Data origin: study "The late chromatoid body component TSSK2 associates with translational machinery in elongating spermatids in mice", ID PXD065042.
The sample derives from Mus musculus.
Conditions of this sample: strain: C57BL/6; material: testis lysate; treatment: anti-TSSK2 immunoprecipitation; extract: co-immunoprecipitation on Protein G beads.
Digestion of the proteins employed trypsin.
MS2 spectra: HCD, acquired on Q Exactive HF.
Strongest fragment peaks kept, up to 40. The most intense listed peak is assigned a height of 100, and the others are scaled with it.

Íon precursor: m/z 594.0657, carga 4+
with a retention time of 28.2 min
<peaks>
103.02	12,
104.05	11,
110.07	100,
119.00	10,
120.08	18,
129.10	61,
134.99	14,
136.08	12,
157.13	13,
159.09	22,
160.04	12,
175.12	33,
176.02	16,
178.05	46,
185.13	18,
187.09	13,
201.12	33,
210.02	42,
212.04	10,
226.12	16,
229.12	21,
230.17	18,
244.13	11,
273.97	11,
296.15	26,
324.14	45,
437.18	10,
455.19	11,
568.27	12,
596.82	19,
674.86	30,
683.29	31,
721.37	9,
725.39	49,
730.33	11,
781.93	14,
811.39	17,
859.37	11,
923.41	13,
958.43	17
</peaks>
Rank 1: HWMLDKLTGVFAPRPSAGPHR
Conf.: confident
Other candidates: n/a
PTMs: none
Elemental formula: C108H165N33O26S
Mass error: +0.5 ppm
Matched intensity: 60%
Bonds covered: 10 of 20
Observed mass: 2372.234 Da
Order not fixed by the main ion series: H1-W2, G9-V10, F11-R14, P15-H20
Assignments:
imm(H): 110.07
y14^2+: 725.39
b2: 324.14
y1: 175.12
int LD-CO: 201.12
b5: 683.29
y13^2+: 674.86
a2: 296.15
imm(W): 159.09
int LD: 229.12
y11^2+: 596.82
imm(F): 120.08
b6: 811.39
int AGP: 226.12
y15^2+: 781.93
b4: 568.27
b3: 455.19
int DK: 244.13
imm(M): 104.05
b3-H2O: 437.18
y7: 721.37